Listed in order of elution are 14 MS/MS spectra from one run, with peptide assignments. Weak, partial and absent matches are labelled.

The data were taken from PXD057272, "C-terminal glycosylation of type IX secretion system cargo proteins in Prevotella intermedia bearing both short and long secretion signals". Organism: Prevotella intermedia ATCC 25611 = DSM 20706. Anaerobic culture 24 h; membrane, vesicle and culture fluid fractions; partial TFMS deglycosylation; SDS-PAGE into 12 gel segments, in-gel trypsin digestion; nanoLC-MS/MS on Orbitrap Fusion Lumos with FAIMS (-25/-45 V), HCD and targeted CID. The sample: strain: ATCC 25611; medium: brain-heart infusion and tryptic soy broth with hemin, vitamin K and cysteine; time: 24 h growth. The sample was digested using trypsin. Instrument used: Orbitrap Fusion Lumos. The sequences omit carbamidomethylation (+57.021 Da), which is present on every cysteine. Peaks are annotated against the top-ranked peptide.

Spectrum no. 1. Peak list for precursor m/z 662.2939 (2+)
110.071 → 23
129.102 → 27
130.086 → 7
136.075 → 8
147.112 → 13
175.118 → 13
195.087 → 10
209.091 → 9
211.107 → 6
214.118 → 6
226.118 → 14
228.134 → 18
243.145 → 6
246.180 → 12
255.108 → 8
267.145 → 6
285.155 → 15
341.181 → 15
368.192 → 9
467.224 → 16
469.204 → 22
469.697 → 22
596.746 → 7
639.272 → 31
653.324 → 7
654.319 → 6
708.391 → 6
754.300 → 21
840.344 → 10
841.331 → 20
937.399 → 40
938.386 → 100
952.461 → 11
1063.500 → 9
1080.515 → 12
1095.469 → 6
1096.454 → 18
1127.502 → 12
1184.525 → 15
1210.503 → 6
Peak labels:
| m/z | ion |
|---|---|
| 175.118 | y1 +R |
| 467.224 | y3 +YE |
| 639.272 | y5 +GD |
| 754.300 | y6 +N[+0.9840] |
| 841.331 | y7 +S |
| 938.386 | y8 +P |
| 469.697 | y8^2+ |
| 1096.454 | y10 +GT |
| 1210.503 | y11 +N |
| 228.134 | b2 +LN |
| 285.155 | b3 +G |
| 596.746 | y11-H2O^2+ |
| 211.107 | b2-NH3 |
| 267.145 | b3-H2O |
| 368.192 | b4-H2O |
| 840.344 | b9-NH3 |
| 136.075 | immonium Y |
Hits:
#1 LNGTPSN[+0.9840]GDYER (99%)
Elemental formula: C54H82N16O23

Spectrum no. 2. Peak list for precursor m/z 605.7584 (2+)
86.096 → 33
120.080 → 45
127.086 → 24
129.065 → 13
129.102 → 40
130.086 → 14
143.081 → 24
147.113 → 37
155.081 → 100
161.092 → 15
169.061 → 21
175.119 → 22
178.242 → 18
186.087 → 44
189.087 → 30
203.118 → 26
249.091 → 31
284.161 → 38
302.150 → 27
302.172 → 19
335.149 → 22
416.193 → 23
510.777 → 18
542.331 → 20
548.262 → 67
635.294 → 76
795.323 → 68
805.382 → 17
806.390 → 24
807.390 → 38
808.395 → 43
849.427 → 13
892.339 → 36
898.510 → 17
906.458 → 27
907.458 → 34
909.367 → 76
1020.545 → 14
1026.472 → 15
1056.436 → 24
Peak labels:
| m/z | ion |
|---|---|
| 175.119 | y1 +R |
| 335.149 | y2 +C |
| 548.262 | y5 +GGV |
| 635.294 | y6 +S |
| 795.323 | y7 +C |
| 909.367 | y8 +N |
| 1056.436 | y9 +F |
| 155.081 | b2 +[+26.0157]-AG |
| 302.150 | b3 +F |
| 416.193 | b4 +N |
| 892.339 | y8-NH3 |
| 127.086 | a2 |
| 120.080 | immonium F |
Hits:
#1 [+26.0157]-AGFNCSGGVCR (90%)

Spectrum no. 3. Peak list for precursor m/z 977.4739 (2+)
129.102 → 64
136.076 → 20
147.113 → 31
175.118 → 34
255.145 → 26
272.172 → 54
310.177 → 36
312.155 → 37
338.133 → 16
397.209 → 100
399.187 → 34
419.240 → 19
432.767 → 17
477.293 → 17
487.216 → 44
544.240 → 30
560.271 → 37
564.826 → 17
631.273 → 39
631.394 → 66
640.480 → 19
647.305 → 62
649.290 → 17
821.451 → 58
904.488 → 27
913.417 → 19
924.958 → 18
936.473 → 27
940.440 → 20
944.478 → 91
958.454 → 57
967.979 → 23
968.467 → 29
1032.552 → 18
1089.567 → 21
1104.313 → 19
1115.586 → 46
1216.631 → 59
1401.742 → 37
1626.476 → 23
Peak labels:
| m/z | ion |
|---|---|
| 175.118 | y1 +R |
| 272.172 | y2 +P |
| 419.240 | y3 +F |
| 631.394 | y5 +VL |
| 904.488 | y8 +GTD |
| 1032.552 | y9 +Q |
| 255.145 | y2-NH3 |
| 1115.586 | y10-CH4SO |
| 1216.631 | y11-CH4SO |
| 1401.742 | y13-CH4SO |
| 967.979 | prec-H2O^2+ |
| 968.467 | prec-NH3^2+ |
Hits:
#1 KN[+0.9840]EDGKTM[+15.9949]QGTDVLFPR via the M+1 peak (55%)
#2 KNEDGKTM[+15.9949]Q[+0.9840]GTDVLFPR via the M+1 peak (25%)
#3 KNEDGKTM[+15.9949]QGTDVLFPR via the M+2 peak (10%)

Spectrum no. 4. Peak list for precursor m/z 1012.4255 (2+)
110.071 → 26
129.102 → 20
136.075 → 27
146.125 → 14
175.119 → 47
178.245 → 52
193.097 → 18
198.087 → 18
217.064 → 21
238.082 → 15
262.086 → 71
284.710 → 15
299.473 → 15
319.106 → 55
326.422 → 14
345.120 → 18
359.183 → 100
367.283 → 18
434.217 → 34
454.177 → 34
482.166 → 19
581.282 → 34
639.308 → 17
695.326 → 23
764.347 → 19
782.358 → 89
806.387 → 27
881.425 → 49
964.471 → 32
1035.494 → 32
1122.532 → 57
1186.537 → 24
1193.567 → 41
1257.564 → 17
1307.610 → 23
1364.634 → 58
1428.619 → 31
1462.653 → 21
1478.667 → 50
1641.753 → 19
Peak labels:
| m/z | ion |
|---|---|
| 175.119 | y1 +R |
| 1186.537 | y10 |
| 1257.564 | y11 +A |
| 1428.619 | y13 +GN |
| 262.086 | b2 +M[+15.9949]N |
| 319.106 | b3 +G |
| 482.166 | b4 +Y |
| 198.087 | b2-CH4SO |
| 454.177 | a4 |
| 136.075 | immonium Y |
Hits:
#1 M[+15.9949]NGYNGNASAM[+31.9898]VSNFGWR (30%)
#2 M[+15.9949]NGYNGNASAMVSNFGW[+31.9898]R (10%)
#3 none of these (60%)

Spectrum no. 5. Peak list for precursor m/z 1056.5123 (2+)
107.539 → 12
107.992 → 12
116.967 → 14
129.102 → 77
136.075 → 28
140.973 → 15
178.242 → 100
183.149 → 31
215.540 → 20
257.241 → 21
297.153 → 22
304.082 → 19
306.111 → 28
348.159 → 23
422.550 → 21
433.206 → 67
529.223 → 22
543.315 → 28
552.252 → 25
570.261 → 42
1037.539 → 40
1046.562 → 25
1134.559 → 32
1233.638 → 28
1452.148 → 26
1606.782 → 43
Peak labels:
| m/z | ion |
|---|---|
| 433.206 | y4 |
| 570.261 | y5 +H |
| 1134.559 | y11 |
| 1233.638 | y12 +V |
| 1606.782 | y15 +PEF |
| 306.111 | b3 +ASM[+15.9949] |
| 129.102 | y1-H2O |
| 348.159 | SM[+15.9949]I internal |
Hits:
#1 ASM[+15.9949]ISPEFVGHTVAVHN[+0.9840]GNK (55%)
#2 ASM[+15.9949]ISPEFVGHTVAVHNGN[+0.9840]K (30%)
#3 none of these (15%)

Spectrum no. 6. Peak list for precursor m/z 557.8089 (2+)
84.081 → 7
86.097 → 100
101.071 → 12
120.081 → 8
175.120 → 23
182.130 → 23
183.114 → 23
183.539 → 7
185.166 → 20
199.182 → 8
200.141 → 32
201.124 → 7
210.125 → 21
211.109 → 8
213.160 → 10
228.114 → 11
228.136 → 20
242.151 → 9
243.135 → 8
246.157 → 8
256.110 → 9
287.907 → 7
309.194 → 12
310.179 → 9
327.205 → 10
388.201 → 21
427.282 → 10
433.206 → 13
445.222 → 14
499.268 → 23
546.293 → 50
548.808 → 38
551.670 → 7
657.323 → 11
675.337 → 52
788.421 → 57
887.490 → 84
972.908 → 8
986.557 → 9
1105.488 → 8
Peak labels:
| m/z | ion |
|---|---|
| 175.120 | y1 +R |
| 433.206 | y3 +E[+14.0157]D |
| 546.293 | y4 +I |
| 675.337 | y5 +E |
| 788.421 | y6 +L |
| 887.490 | y7 +V |
| 986.557 | y8 +V |
| 228.136 | b2 +QV |
| 327.205 | b3 +V |
| 657.323 | y5-H2O |
| 210.125 | b2-H2O |
| 211.109 | b2-NH3 |
| 309.194 | b3-H2O |
| 310.179 | b3-NH3 |
| 101.071 | a1 |
| 200.141 | a2 |
| 548.808 | prec-H2O^2+ |
| 185.166 | VL-CO internal |
| 213.160 | VL internal |
| 243.135 | LE internal |
| 86.097 | immonium L/I |
Hits:
#1 QVVLEIE[+14.0157]DR (70%)
#2 QVVLEIED[+14.0157]R (15%)

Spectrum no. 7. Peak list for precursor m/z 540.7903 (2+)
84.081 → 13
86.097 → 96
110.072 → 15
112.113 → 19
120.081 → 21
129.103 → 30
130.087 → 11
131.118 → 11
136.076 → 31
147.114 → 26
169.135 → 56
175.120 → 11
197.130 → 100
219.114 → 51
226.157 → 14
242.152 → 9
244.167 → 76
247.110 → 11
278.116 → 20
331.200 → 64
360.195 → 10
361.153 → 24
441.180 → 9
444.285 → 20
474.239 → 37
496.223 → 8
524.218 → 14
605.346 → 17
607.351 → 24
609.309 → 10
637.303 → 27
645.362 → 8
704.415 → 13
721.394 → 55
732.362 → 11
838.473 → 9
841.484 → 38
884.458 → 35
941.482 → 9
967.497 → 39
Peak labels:
| m/z | ion |
|---|---|
| 147.114 | y1 +K |
| 244.167 | y2 +P |
| 331.200 | y3 +S |
| 444.285 | y4 +I |
| 607.351 | y5 +Y |
| 721.394 | y6 +N |
| 884.458 | y7 +Y |
| 941.482 | y8 +G |
| 197.130 | b2 +[+26.0157]-LG |
| 360.195 | b3 +Y |
| 474.239 | b4 +N |
| 637.303 | b5 +Y |
| 129.103 | y1-H2O |
| 130.087 | y1-NH3 |
| 226.157 | y2-H2O |
| 112.113 | a1 |
| 169.135 | a2 |
| 609.309 | a5 |
| 278.116 | YN internal |
| 441.180 | YNY internal |
| 84.081 | immonium K-NH3 |
| 86.097 | immonium L/I |
| 136.076 | immonium Y |
Hits:
#1 [+26.0157]-LGYNYISPK (85%)
#2 none of these (15%)

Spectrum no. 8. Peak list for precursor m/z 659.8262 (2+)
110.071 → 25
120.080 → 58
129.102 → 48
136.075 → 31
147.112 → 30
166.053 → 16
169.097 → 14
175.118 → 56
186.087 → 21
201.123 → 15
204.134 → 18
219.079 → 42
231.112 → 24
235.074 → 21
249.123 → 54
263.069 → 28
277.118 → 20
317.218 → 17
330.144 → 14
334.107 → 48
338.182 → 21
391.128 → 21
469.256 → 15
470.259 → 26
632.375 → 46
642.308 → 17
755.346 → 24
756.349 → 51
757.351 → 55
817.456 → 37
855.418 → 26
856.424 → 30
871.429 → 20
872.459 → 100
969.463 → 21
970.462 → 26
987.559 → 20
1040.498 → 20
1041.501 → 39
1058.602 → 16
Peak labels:
| m/z | ion |
|---|---|
| 175.118 | y1 +R |
| 872.459 | y7 |
| 219.079 | b2 +M[+15.9949]A |
| 334.107 | b3 +D |
Hits:
#1 M[+15.9949]ADIP[+15.9949]GVEWIR (25%)
#2 M[+15.9949]ADIPGVEW[+15.9949]IR (15%)
#3 none of these (60%)

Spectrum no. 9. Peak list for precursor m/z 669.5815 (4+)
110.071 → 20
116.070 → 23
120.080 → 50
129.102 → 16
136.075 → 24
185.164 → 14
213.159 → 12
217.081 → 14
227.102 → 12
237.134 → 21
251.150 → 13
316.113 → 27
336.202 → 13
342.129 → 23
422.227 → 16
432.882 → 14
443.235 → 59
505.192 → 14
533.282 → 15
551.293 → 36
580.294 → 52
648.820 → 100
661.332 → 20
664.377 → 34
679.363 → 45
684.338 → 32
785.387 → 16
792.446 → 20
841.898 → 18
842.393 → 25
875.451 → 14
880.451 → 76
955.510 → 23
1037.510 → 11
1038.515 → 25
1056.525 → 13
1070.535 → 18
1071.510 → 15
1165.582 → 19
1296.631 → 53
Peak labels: none
Hits: no confident match

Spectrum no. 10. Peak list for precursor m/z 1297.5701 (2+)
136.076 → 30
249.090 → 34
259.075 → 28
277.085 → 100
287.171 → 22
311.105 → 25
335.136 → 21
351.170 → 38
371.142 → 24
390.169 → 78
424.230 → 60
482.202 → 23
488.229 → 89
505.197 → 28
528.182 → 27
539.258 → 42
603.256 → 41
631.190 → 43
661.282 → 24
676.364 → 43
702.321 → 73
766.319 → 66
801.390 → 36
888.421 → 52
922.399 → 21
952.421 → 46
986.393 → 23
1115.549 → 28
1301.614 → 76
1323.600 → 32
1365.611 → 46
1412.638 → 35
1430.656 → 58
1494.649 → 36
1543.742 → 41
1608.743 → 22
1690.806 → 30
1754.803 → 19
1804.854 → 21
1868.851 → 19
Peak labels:
| m/z | ion |
|---|---|
| 277.085 | b2 +M[+15.9949]E |
| 390.169 | b3 +L |
| 505.197 | b4 +D |
| 986.393 | b8 |
| 259.075 | b2-H2O |
| 661.282 | b6-CH4SO |
| 922.399 | b8-CH4SO |
| 249.090 | a2 |
| 335.136 | GYN internal |
| 482.202 | GYNF internal |
| 136.076 | immonium Y |
Hits:
#1 M[+15.9949]ELDGYNFIEGEN[+0.9840]LSVYDHMAK via the M+2 peak (30%)
#2 none of these (70%)

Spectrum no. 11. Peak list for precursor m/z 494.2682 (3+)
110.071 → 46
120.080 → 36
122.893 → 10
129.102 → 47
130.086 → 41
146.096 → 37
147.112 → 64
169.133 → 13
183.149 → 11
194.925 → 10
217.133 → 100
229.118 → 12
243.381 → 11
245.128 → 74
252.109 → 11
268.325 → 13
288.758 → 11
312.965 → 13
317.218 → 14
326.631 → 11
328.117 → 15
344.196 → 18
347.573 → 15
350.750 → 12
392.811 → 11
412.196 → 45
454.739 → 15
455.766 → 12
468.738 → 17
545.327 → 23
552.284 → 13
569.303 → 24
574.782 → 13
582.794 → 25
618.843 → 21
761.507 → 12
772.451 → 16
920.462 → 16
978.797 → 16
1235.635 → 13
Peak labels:
| m/z | ion |
|---|---|
| 147.112 | y1 +K |
| 317.218 | y3 +AV |
| 545.327 | y5 +LD |
| 772.451 | y7 +NI |
| 569.303 | y10^2+ +NNH |
| 618.843 | y11^2+ +V |
| 245.128 | b2 +[+26.0157]-FA |
| 344.196 | b3 +V |
| 412.196 | b7^2+ |
| 468.738 | b8^2+ +I |
| 582.794 | b10^2+ +LD |
| 129.102 | y1-H2O |
| 130.086 | y1-NH3 |
| 146.096 | a1 |
| 217.133 | a2 |
| 229.118 | LD internal |
| 252.109 | NH internal |
| 110.071 | immonium H |
| 120.080 | immonium F |
Hits:
#1 [+26.0157]-FAVNNHNILDAVK (85%)
#2 none of these (15%)

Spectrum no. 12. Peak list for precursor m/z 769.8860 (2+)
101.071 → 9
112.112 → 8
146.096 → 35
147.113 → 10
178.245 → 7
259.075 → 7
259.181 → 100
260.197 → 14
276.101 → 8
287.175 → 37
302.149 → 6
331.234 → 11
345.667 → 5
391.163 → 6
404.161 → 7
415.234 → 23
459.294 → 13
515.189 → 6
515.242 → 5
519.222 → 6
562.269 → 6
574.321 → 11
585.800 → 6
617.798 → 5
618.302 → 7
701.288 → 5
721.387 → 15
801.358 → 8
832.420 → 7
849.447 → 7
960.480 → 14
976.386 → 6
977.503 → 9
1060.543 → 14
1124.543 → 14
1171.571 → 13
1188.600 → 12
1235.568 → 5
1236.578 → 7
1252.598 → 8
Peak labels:
| m/z | ion |
|---|---|
| 147.113 | y1 +K |
| 260.197 | y2 +L |
| 331.234 | y3 +A |
| 459.294 | y4 +Q |
| 574.321 | y5 +D |
| 721.387 | y6 +F |
| 849.447 | y7 +Q |
| 977.503 | y8 +Q |
| 1124.543 | y9 +M[+15.9949] |
| 1252.598 | y10 +Q |
| 287.175 | b2 +[+26.0157]-LF |
| 415.234 | b3 +Q |
| 562.269 | b4 +M[+15.9949] |
| 832.420 | y7-NH3 |
| 960.480 | y8-NH3 |
| 1060.543 | y9-CH4SO |
| 1188.600 | y10-CH4SO |
| 1235.568 | y10-NH3 |
| 617.798 | y10-H2O^2+ |
| 801.358 | b6-NH3 |
| 112.112 | a1 |
| 259.181 | a2 |
| 276.101 | QM[+15.9949] internal |
| 391.163 | QFD internal |
| 404.161 | QM[+15.9949]Q internal |
| 519.222 | QQFD internal |
| 101.071 | immonium Q |
| 618.302 | y10-H2O^2+ 13C |
| 1236.578 | y10-NH3 13C |
Hits:
#1 [+26.0157]-LFQM[+15.9949]QQFDQALK (80%)
#2 none of these (20%)

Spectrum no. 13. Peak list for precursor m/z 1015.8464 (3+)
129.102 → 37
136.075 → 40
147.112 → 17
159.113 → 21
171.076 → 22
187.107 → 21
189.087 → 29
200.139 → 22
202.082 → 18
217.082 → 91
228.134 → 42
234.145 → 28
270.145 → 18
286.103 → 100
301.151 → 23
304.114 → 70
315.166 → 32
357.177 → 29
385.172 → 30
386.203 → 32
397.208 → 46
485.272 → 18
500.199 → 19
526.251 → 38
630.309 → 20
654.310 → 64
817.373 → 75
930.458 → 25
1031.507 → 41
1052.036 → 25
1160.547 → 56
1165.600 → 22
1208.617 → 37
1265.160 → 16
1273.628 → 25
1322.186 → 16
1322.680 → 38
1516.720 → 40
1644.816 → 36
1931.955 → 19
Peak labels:
| m/z | ion |
|---|---|
| 147.112 | y1 +K |
| 234.145 | y2 +S |
| 397.208 | y3 +Y |
| 526.251 | y4 +E |
| 654.310 | y6 +GA |
| 817.373 | y7 +Y |
| 930.458 | y8 +L |
| 1031.507 | y9 +T |
| 1160.547 | y10 +E |
| 1273.628 | y11 +I |
| 1931.955 | y17 |
| 1208.617 | y22^2+ |
| 1265.160 | y23^2+ +L |
| 1322.186 | y24^2+ +N |
| 217.082 | b2 +TD |
| 304.114 | b3 +S |
| 630.309 | b6 +VNL |
| 129.102 | y1-H2O |
| 286.103 | b3-H2O |
| 385.172 | b4-H2O |
| 500.199 | b5-NH3 |
| 189.087 | a2 |
| 159.113 | SV-CO internal |
| 187.107 | SV internal |
| 200.139 | NL-CO internal |
| 202.082 | SN internal |
| 228.134 | NL internal |
| 301.151 | SVN internal |
| 315.166 | NLS internal |
| 386.203 | SNLA internal |
| 136.075 | immonium Y |
| 1322.680 | y24^2+ 13C |
Hits:
#1 TDSVNLSNLAVSTAK[+14.0157]NE[+14.0157]IETLYGAEYSK (80%)
#2 none of these (20%)

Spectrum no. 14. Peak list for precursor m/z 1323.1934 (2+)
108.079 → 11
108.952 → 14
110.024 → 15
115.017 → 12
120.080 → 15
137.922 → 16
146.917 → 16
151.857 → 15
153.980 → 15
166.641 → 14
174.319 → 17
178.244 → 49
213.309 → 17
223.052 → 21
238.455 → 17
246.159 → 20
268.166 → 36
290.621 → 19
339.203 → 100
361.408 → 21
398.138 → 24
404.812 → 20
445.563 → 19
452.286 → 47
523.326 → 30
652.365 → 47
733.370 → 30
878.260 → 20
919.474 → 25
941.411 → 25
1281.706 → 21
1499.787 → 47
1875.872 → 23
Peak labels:
| m/z | ion |
|---|---|
| 733.370 | y6 |
| 919.474 | y8 +SV |
| 1499.787 | y14 |
| 268.166 | b3 +[+26.0157]-AGI |
| 339.203 | b4 +A |
| 452.286 | b5 +I |
| 523.326 | b6 +A |
| 652.365 | b7 +E |
Hits:
#1 [+26.0157]-AGIAIAEM[+15.9949]YLAPLALADSVLTENEK (40%)
#2 none of these (60%)